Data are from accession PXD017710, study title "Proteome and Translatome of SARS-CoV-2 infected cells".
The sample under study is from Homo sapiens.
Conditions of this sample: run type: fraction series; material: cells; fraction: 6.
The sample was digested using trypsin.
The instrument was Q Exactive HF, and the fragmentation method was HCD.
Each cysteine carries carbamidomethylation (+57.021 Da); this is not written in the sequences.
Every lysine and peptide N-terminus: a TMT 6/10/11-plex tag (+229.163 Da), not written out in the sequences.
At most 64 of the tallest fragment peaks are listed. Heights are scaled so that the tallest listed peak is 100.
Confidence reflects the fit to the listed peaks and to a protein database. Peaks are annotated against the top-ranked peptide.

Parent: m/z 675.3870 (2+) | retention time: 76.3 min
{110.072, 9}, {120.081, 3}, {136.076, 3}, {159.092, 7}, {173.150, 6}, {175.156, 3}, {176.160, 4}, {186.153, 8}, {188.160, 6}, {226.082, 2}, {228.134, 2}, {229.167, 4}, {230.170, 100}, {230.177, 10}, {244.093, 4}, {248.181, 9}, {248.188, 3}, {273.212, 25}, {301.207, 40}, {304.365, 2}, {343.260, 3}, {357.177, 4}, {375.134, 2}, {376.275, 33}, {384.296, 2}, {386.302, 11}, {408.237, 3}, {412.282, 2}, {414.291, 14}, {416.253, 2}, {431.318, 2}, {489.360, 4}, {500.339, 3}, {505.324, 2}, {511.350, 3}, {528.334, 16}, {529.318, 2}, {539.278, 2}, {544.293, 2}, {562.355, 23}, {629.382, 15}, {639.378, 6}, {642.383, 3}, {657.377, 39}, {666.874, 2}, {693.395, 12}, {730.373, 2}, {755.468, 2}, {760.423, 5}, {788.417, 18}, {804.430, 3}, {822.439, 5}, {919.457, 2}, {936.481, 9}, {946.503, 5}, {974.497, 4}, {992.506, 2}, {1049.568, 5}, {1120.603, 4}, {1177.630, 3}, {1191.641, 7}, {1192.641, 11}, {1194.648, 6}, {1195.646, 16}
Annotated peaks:
mz,ion
376.275,y1 +K
562.355,y2 +W
693.395,y3 +M
822.439,y4 +E
936.481,y5 +N
1049.568,y6 +L
301.207,b1 +A
414.291,b2 +L
528.334,b3 +N
657.377,b4 +E
788.417,b5 +M
974.497,b6 +W
804.430,y4-18
919.457,y5-17
273.212,a1
500.339,a3
629.382,a4
760.423,a5
946.503,a6
666.874,prec-17^2
226.082,int. NE-18
228.134,int. LN
244.093,int. NE
357.177,int. LNE
375.134,int. NEM
159.092,immonium W
230.170,intact tag
Candidates, best first:
* ALNEMWK (0.99)
Formula: C56[13C]8H102N12[15N]2O15S
Share of listed intensity explained: 70%
Backbone bonds with an ion: 6 of 6
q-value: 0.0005
Measured neutral mass: 1348.759 Da